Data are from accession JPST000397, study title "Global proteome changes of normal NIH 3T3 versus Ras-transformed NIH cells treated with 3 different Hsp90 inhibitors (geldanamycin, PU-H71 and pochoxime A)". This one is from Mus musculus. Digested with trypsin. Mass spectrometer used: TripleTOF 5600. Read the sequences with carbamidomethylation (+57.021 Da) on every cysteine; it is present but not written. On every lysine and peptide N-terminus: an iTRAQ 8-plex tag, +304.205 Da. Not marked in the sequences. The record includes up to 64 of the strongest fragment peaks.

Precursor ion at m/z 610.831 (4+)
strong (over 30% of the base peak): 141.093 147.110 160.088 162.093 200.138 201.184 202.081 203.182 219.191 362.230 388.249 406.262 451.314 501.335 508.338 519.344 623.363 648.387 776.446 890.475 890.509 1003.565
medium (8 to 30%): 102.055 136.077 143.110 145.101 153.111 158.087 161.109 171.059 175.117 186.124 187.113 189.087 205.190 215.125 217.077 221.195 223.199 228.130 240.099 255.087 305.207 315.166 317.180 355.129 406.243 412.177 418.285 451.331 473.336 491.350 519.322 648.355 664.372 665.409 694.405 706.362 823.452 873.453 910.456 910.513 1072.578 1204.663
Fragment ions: {"Imm-E": 102.055, "NLS internal": 315.166, "b1": 406.262, "y1": 451.314, "a2": 491.350, "b2-H2O": 501.335, "y2": 508.338, "b2": 519.344, "y3": 623.363, "b3": 648.387, "y4": 694.405, "b4": 776.446, "y5": 823.452, "b5-NH3": 873.453, "b5": 890.475, "b6": 1003.565, "b7-H2O": 1072.578, "b8": 1204.663}
Peptide: TIEQNLSNINVSEADGK 99%
Mods: only the fixed ones | Molecular formula: C89[13C]14H174N28[15N]2O37 | Calculated monoisotopic mass: 2439.3067 Da | Explained intensity: 37% | Cleavages seen: 12 of 16 | Protein match: Condensin complex subunit 2 (Ncaph, Q8C156) | Position in protein: 216-232 | Taxon: Mus musculus | Measured neutral mass: 2439.295 Da | Residues the ladder does not order: S7-N8, I9-S12